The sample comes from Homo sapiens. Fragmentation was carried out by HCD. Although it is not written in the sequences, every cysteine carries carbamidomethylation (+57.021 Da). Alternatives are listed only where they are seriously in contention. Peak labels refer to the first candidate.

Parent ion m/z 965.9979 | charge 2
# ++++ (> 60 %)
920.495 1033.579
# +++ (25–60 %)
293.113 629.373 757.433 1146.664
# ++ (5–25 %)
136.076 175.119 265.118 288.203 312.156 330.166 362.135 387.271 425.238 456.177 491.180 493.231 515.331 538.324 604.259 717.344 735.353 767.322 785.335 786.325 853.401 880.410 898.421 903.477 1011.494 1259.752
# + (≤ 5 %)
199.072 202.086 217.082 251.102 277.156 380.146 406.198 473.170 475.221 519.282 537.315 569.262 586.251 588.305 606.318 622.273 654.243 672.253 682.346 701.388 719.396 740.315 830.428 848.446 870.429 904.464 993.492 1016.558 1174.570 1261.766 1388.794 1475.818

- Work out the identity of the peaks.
  175.12,y1+
288.20,y2+
387.27,y3+
515.33,y4+
629.37,y5+
757.43,y6+
920.50,y7+
1033.58,y8+
1146.66,y9+
1259.75,y10+
1388.79,y11+
1475.82,y12+
293.11,b2+
456.18,b3+
672.25,b5+
785.34,b6+
898.42,b7+
1011.49,b8+
1174.57,b9+
903.48,y7-NH3+
1016.56,y8-NH3+
654.24,b5-H2O+
767.32,b6-H2O+
880.41,b7-H2O+
993.49,b8-H2O+
265.12,a2+
870.43,a7+
199.07,int(SE-H2O)
217.08,int(SE)
251.10,int(YS)
277.16,int(LY)
312.16,int(SEL-H2O)
330.17,int(SEL)
362.14,int(EYS-H2O)
380.15,int(EYS)
493.23,int(YSEL)
136.08,Y immonium

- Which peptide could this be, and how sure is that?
  YEYSELLLYQNQVLR
Probability: 99%
Close rivals: none close

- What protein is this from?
  N-alpha-acetyltransferase 15, NatA auxiliary subunit (NAA15, Q9BXJ9), residues 187 to 201.

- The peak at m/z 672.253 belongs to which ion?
  The signal at m/z 672.253 is annotated b5+: the first 5 residues (YEYSE), charge 1+.